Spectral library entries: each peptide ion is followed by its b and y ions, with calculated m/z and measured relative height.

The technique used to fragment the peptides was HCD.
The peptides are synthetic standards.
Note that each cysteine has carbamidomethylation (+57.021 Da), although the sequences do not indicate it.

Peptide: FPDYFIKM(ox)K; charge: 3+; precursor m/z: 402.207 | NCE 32
• 294.148 → 999 = y2
• 422.243 → 897 = y3
• 523.219 → 644 = b4
• 535.327 → 569 = y4
• 682.396 → 552 = y5
• 529.273 → 525 = y8++
• 423.233 → 403 = y6++
• 480.747 → 379 = y7++
• 845.459 → 357 = y6
• 960.486 → 343 = y7
• 147.113 → 230 = y1
• 341.701 → 175 = y5++
• 360.155 → 174 = b3
• 268.167 → 55 = y4++
• 245.128 → 44 = b2
• 670.287 → 20 = b5

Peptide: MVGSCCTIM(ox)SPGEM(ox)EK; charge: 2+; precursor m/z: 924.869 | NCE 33
• 706.308 → 999 = y6
• 793.340 → 425 = y7
• 940.375 → 322 = y8
• 231.116 → 255 = b2
• 1314.537 → 208 = y11
• 423.191 → 198 = y3
• 1154.507 → 177 = y10
• 1053.459 → 151 = y9
• 288.138 → 138 = b3

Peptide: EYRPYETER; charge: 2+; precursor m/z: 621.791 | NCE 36
• 794.368 → 999 = y6
• 557.270 → 927 = y8++
• 175.119 → 531 = y1
• 449.214 → 213 = b3
• 405.209 → 189 = y3
• 838.373 → 181 = b6
• 1068.463 → 139 = b8
• 397.688 → 139 = y6++
• 697.315 → 126 = y5
• 534.252 → 97 = y4
• 939.421 → 89 = b7
• 709.330 → 69 = b5
• 475.738 → 57 = y7++
• 304.162 → 47 = y2
• 293.113 → 35 = b2
• 546.267 → 11 = b4

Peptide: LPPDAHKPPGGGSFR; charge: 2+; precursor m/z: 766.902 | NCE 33
• 774.389 → 999 = y8
• 710.360 → 744 = y14++
• 1322.660 → 277 = y13
• 759.415 → 187 = b7
• 902.484 → 170 = y9
• 631.320 → 120 = b6
• 211.144 → 111 = b2
• 661.834 → 111 = y13++
• 1039.543 → 90 = y10
• 1110.580 → 71 = y11
• 175.119 → 65 = y1
• 1225.607 → 47 = y12
• 494.261 → 43 = b5
• 677.337 → 42 = y7
• 555.794 → 23 = y11++
• 613.307 → 22 = y12++
• 520.275 → 18 = y10++
• 423.224 → 17 = b4
• 580.284 → 15 = y6
• 1358.685 → 15 = b14
• 387.698 → 13 = y8++

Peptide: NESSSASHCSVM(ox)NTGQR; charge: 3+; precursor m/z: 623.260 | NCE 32
• 812.844 → 999 = y15++
• 244.093 → 565 = b2
• 769.328 → 490 = y14++
• 722.325 → 310 = y6
• 603.261 → 303 = y10++
• 575.290 → 285 = y5
• 1068.456 → 266 = y9
• 725.812 → 258 = y13++
• 646.777 → 210 = y11++
• 908.425 → 182 = y8
• 360.199 → 157 = y3
• 682.296 → 135 = y12++
• 175.119 → 97 = y1
• 461.247 → 91 = y4
• 331.125 → 88 = b3
• 877.365 → 82 = y16++
• 821.393 → 81 = y7
• 1205.515 → 44 = y10

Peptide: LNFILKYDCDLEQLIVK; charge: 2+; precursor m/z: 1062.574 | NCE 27
• 375.203 → 999 = b3
• 1395.682 → 945 = y11
• 1395.698 → 945 = b11
• 488.287 → 735 = b4
• 826.903 → 557 = b13++
• 1523.777 → 524 = y12
• 1524.740 → 428 = b12
• 1232.619 → 387 = y10
• 246.181 → 356 = y2
• 883.445 → 335 = b14++
• 1636.861 → 289 = y13
• 601.371 → 286 = b5
• 228.134 → 281 = b2
• 892.529 → 256 = b7
• 762.874 → 243 = b12++
• 949.011 → 239 = y15++
• 359.265 → 227 = y3
• 1117.592 → 209 = y9
• 762.392 → 208 = y12++
• 818.934 → 191 = y13++
• 1007.556 → 189 = b8
• 842.535 → 165 = y7
• 472.349 → 146 = y4
• 600.408 → 145 = y5
• 729.451 → 141 = y6
• 729.466 → 141 = b6
• 147.113 → 132 = y1
• 1878.967 → 116 = b15
• 1282.614 → 112 = b10
• 1765.883 → 109 = b14
• 875.476 → 94 = y14++
• 1652.799 → 75 = b13
• 1006.032 → 73 = y16++
• 939.987 → 66 = b15++
• 957.562 → 65 = y8
• 989.521 → 46 = b16++
• 1749.946 → 42 = y14
• 1978.035 → 33 = b16
• 641.810 → 29 = b10++
• 1167.587 → 27 = b9
• 698.345 → 25 = y11++
• 698.352 → 25 = b11++

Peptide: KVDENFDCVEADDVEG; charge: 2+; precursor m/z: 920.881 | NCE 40
• 848.378 → 999 = b7
• 1008.409 → 794 = b8
• 733.352 → 423 = b6
• 472.240 → 391 = b4
• 343.198 → 346 = b3
• 586.283 → 284 = b5
• 1107.478 → 270 = b9
• 205.082 → 152 = y2

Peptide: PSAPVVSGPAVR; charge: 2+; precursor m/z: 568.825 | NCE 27
• 881.520 → 999 = y9
• 441.264 → 480 = y9++
• 586.331 → 381 = y6
• 256.129 → 338 = b3
• 685.399 → 327 = y7
• 476.782 → 192 = y10++
• 1039.589 → 186 = y11
• 952.557 → 167 = y10
• 499.299 → 145 = y5
• 185.092 → 128 = b2
• 784.468 → 127 = y8
• 452.250 → 74 = b5
• 551.319 → 59 = b6
• 442.277 → 39 = y4
• 353.182 → 31 = b4
• 175.119 → 25 = y1
• 638.351 → 22 = b7
• 962.531 → 10 = b11
• 392.737 → 4 = y8++
• 695.372 → 2 = b8
• 274.187 → 2 = y2

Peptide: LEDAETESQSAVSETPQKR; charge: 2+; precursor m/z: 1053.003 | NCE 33
• 845.448 → 999 = y7
• 1102.585 → 855 = y10
• 528.325 → 820 = y4
• 1317.676 → 639 = y12
• 629.373 → 547 = y5
• 944.516 → 506 = y8
• 1015.553 → 413 = y9
• 1230.644 → 299 = y11
• 358.161 → 269 = b3
• 175.119 → 263 = y1
• 874.427 → 260 = y16++
• 1446.718 → 244 = y13
• 758.416 → 229 = y6
• 1547.766 → 226 = y14
• 774.387 → 216 = y14++
• 931.940 → 208 = y17++
• 429.198 → 192 = b4
• 558.241 → 191 = b5
• 243.134 → 147 = b2
• 788.331 → 122 = b7
• 875.363 → 118 = b8
• 659.288 → 117 = b6
• 838.908 → 114 = y15++
• 1260.559 → 42 = b12
• 723.863 → 39 = y13++
• 303.214 → 39 = y2
• 1003.421 → 37 = b9
• 1161.491 → 36 = b11
• 1676.809 → 32 = y15

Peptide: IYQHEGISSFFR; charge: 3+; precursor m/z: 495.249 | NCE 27
• 685.828 → 999 = y11++
• 643.320 → 772 = y5
• 540.267 → 514 = y9++
• 728.336 → 337 = b6
• 556.288 → 323 = y4
• 407.216 → 286 = y7++
• 813.425 → 282 = y7
• 469.256 → 244 = y3
• 942.468 → 242 = y8
• 1079.527 → 146 = y9
• 604.296 → 136 = y10++
• 841.420 → 106 = b7
• 322.187 → 99 = y2
• 277.155 → 79 = b2
• 756.404 → 58 = y6
• 175.119 → 50 = y1
• 364.672 → 43 = b6++
• 235.132 → 29 = y3++
• 671.315 → 28 = b5
• 542.272 → 23 = b4
• 464.730 → 21 = b8++
• 928.452 → 14 = b8
• 278.648 → 10 = y4++
• 405.213 → 9 = b3
• 336.161 → 9 = b5++
• 1015.484 → 7 = b9
• 271.640 → 6 = b4++
• 421.214 → 6 = b7++

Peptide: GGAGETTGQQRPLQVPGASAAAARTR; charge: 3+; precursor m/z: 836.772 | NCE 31
• 514.783 → 999 = y11++
• 1028.560 → 523 = y11
• 733.415 → 238 = y15++
• 691.345 → 213 = b14++
• 1069.083 → 173 = y21++
• 968.035 → 164 = y19++
• 740.879 → 160 = b15++
• 1480.750 → 154 = b15
• 564.318 → 151 = y12++
• 1018.559 → 148 = y20++
• 803.448 → 147 = y8
• 1043.486 → 136 = b11
• 931.507 → 113 = y10
• 175.119 → 109 = y1
• 243.109 → 92 = b4
• 372.151 → 79 = b5
• 645.379 → 76 = y6
• 875.495 → 75 = y17++
• 186.087 → 74 = b3
• 473.199 → 67 = b6
• 627.315 → 62 = b13++
• 628.347 → 62 = y13++
• 1381.682 → 55 = b14
• 811.466 → 54 = y16++
• 716.416 → 48 = y7
• 574.342 → 48 = y5
• 1253.623 → 46 = b13
• 939.524 → 45 = y18++
• 574.247 → 42 = b7
• 402.228 → 41 = y8++
• 896.950 → 41 = b19++
• 1127.628 → 40 = y12
• 522.247 → 33 = b11++
• 276.167 → 33 = y2
• 1133.604 → 33 = y22++
• 1117.075 → 30 = b24++
• 1162.115 → 27 = y23++
• 252.156 → 18 = y4++

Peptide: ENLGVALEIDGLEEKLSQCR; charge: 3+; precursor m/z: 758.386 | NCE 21
• 880.946 → 999 = y15++
• 958.991 → 383 = y17++
• 845.427 → 337 = y14++
• 788.885 → 234 = y13++
• 244.093 → 154 = b2
• 930.480 → 120 = y16++
• 1015.533 → 119 = y18++
• 513.267 → 99 = b5
• 724.364 → 90 = y12++
• 357.177 → 87 = b3
• 667.822 → 42 = y11++
• 414.198 → 39 = b4
• 610.309 → 33 = y10++
• 584.304 → 27 = b6
• 697.388 → 15 = b7
• 550.240 → 11 = y4
• 663.324 → 7 = y5
• 525.256 → 6 = y8++
• 1219.610 → 5 = y10
• 826.430 → 5 = b8
• 460.735 → 4 = y7++
• 791.419 → 3 = y6
• 463.208 → 3 = y3
• 175.119 → 3 = y1
• 581.798 → 3 = y9++
• 1334.637 → 2 = y11
• 335.150 → 2 = y2
• 920.462 → 2 = y7
• 1072.554 → 2 = y19++

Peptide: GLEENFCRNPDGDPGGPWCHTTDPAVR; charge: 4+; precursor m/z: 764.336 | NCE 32
• 442.277 → 999 = y4
• 775.862 → 639 = y14++
• 171.113 → 187 = b2
• 175.119 → 135 = y1
• 759.400 → 109 = y7
• 896.458 → 98 = y8
• 670.314 → 97 = y11++
• 517.577 → 97 = y14+++
• 698.825 → 84 = y12++
• 1120.484 → 80 = b9
• 919.400 → 77 = y17++
• 727.336 → 72 = y13++
• 658.352 → 64 = y6
• 300.155 → 57 = b3
• 1056.489 → 42 = y9
• 967.926 → 41 = y18++
• 861.886 → 35 = y16++
• 690.309 → 33 = b6
• 448.733 → 31 = y8++
• 876.049 → 28 = y23+++
• 838.034 → 28 = y22+++
• 789.011 → 27 = y21+++
• 528.748 → 27 = y9++
• 735.668 → 26 = y20+++
• 919.063 → 25 = y24+++
• 645.620 → 25 = y18+++
• 1504.612 → 21 = b13
• 1242.568 → 20 = y10
• 1006.441 → 20 = b8
• 557.304 → 20 = y5
• 962.077 → 18 = y25+++
• 833.376 → 16 = y15++
• 621.788 → 12 = y10++

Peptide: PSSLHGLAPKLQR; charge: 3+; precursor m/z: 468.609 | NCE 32
• 641.409 → 999 = y5
• 510.309 → 837 = y9++
• 653.883 → 834 = y12++
• 882.552 → 705 = y8
• 712.446 → 439 = y6
• 321.208 → 396 = y5++
• 290.148 → 359 = b6++
• 610.367 → 320 = y11++
• 416.262 → 267 = y3
• 175.119 → 223 = y1
• 544.357 → 191 = y4
• 346.690 → 164 = b7++
• 825.531 → 150 = y7
• 382.208 → 144 = b8++
• 261.637 → 143 = b5++
• 441.780 → 139 = y8++
• 579.289 → 132 = b6
• 185.092 → 131 = b2
• 763.410 → 108 = b8
• 356.727 → 102 = y6++
• 566.851 → 95 = y10++
• 1019.611 → 92 = y9
• 692.373 → 42 = b7
• 272.124 → 31 = b3
• 303.178 → 27 = y2